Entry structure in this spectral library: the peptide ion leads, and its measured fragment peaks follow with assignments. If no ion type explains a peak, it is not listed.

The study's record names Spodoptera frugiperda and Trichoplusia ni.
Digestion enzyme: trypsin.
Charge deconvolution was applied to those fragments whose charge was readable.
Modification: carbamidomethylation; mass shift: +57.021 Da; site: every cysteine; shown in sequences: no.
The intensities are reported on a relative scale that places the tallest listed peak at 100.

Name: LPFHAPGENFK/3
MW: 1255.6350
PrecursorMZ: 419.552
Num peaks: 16
120.0810 12 immonium F
129.1026 12 y1-18
147.1132 7 y1
183.1494 11 a2
356.1715 6 internal FHA
358.2127 7 b3
398.1649 8 internal PGEN
408.2244 6 y3
453.2249 11 internal PFHA
545.2339 7 internal PGENF
594.2901 17 y5
691.3417 100 y6
762.3790 37 y7
899.4374 35 y8
1046.5081 10 y9
1143.5645 12 y10
Confidence in the match: confident

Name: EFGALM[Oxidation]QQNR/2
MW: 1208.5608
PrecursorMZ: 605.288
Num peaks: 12
120.0806 13 immonium F
242.1507 21 internal GAL
249.1246 74 a2
316.1273 30 b3-18
387.1689 21 b4-18
545.2795 69 y4
692.3184 81 y5
741.4041 29 y6-64
805.4008 74 y6
869.4575 100 y8-64
876.4459 21 y7
933.4608 27 y8
Confidence in the match: confident